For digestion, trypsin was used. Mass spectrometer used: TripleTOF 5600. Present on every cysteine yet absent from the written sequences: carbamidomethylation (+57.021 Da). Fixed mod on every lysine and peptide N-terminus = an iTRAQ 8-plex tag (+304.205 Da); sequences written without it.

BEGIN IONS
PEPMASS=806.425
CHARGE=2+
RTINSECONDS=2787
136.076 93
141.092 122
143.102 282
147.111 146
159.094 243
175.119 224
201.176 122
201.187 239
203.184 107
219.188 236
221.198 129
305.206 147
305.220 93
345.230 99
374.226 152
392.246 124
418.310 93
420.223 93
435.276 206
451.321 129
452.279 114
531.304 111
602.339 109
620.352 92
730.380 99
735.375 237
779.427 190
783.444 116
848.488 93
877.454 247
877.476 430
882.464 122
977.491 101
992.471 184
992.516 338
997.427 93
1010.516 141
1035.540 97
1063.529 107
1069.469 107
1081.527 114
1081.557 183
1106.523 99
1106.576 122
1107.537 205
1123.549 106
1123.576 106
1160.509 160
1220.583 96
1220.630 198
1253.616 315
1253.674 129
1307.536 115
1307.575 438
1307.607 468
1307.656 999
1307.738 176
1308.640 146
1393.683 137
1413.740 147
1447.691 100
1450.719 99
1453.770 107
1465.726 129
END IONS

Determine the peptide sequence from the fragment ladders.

A neutral mass of 1610.835 Da follows from the precursor at m/z 806.425 with charge 2+.

Here is the y series, read from the C-terminus and starting from water plus a proton (19.018):
y1 175.119: +156.101 = R
y3 345.230: +170.111 = tentatively A + V, or G + L/I, order unknown
y4 531.304: +186.074 = W
y5 602.339: +71.035 = A
y7 877.476: +275.137 = tentatively F + Q, order unknown
y9 1107.537: +230.061 = maybe D + D
From the end of the y ladder to the whole peptide (MH+): 504.31 = tentatively L/I + S, or T + V, after taking off the terminal +304.21, order unknown

We read the b series from the N-terminus, starting from a proton (1.007):
b1 392.246: +391.239 = S with the terminal +304.21
b3 620.352: +228.106 = tentatively D + L/I, or E + V, or M + P, order unknown
b4 735.375: +115.023 = D
b6 1010.516: +275.141 = tentatively F + Q, order unknown
b7 1081.557: +71.041 = A

From b 392.246, y 1107.537 and the neutral mass: 113.07 = L/I
From b 620.352, y 1107.537 and the neutral mass: 115.04 = D

The steps fix SLDD(275.141 Da)AW(170.111 Da)R, where a mass stands for residues that they leave open. Read L as L or I.

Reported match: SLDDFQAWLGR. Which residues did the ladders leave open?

- FQ: calculated 275.127, observed 275.141
- LG: calculated 170.106, observed 170.111
The peptide's calculated mass is 1610.836 Da.

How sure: 0.99
Identified fragments: {"877.476": "y7", "992.516": "b6-H2O", "159.094": "imm. W", "735.375": "b4", "175.119": "y1", "1107.537": "y9", "1081.557": "b7", "1010.516": "b6", "392.246": "b1", "882.464": "b5", "531.304": "y4", "602.339": "y5", "1063.529": "b7-H2O", "345.230": "y3", "1220.583": "y10", "620.352": "b3"}